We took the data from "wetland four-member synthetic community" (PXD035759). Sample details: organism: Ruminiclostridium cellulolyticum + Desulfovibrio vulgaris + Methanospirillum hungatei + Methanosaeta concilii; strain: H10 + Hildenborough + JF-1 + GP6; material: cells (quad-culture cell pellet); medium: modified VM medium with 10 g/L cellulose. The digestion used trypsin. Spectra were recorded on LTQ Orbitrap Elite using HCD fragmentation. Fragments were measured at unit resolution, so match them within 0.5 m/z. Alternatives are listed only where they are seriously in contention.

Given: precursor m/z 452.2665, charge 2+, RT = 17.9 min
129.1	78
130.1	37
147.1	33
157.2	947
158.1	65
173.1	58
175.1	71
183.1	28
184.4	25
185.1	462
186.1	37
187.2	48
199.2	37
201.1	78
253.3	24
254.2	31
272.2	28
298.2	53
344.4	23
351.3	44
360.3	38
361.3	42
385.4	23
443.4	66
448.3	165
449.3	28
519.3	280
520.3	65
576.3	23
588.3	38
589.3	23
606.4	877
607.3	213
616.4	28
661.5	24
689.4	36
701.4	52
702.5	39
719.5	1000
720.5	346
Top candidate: AILSASSVR (almost certain)
Molecular formula: C38H70N12O13; Share of listed intensity explained: 83%; Backbone bonds with an ion: 6 of 8; Taxon: Ruminiclostridium cellulolyticum; Order taken from the database: A1-I2, S7-V8
Fragment assignments: 175.1 is y(1)+, 361.3 is y(3)+, 448.3 is y(4)+, 519.3 is y(5)+, 606.4 is y(6)+, 719.5 is y(7)+, 360.3 is y(7)++, 185.1 is b(2)+, 298.2 is b(3)+, 385.4 is b(4)+, 588.3 is y(6)-H2O+, 157.2 is a(2)+, 449.3 is y(4)+ isotope, 520.3 is y(5)+ isotope, 607.3 is y(6)+ isotope, 720.5 is y(7)+ isotope